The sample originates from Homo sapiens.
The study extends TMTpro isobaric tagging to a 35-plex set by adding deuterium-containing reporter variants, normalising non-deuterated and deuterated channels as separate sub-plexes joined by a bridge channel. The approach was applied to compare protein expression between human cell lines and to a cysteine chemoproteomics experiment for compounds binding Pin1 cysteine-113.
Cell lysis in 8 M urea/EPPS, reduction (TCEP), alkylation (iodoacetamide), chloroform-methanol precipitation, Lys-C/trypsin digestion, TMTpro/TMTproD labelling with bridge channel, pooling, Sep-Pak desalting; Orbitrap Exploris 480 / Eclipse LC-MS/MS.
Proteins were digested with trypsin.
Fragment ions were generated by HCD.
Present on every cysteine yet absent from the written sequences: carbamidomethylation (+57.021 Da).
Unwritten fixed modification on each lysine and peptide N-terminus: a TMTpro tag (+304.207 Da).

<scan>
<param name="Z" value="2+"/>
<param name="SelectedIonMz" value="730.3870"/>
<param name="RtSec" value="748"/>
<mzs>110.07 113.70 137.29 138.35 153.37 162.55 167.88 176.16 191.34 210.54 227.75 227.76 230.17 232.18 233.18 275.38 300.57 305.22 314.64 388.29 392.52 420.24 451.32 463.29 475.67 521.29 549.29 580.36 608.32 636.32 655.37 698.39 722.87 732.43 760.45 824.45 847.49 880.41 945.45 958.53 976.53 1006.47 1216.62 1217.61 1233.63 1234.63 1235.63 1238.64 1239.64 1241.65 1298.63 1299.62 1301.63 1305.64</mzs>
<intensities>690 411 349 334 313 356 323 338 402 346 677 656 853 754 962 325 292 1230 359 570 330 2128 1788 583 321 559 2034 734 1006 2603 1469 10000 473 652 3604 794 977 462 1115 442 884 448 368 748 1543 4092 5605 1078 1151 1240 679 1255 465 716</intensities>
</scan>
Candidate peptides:
1. DESPM[Oxidation]EK (confident)
Calculated mass: 1458.7521 Da
Intensity explained: 48%
Measured neutral mass: 1458.759 Da
Order not shown by the fragments: P4-M5
Matched peaks: intact tag 305.22 | b1 420.24 | y1 451.32 | a2 521.29 | b2 549.29 | y2 580.36 | a3 608.32 | b3 636.32 | precursor-CH4SO^2 698.39 | y4-CH4SO 760.45 | y4 824.45 | y5-CH4SO 847.49 | b5 880.41 | b6-CH4SO 945.45 | y6-CH4SO 976.53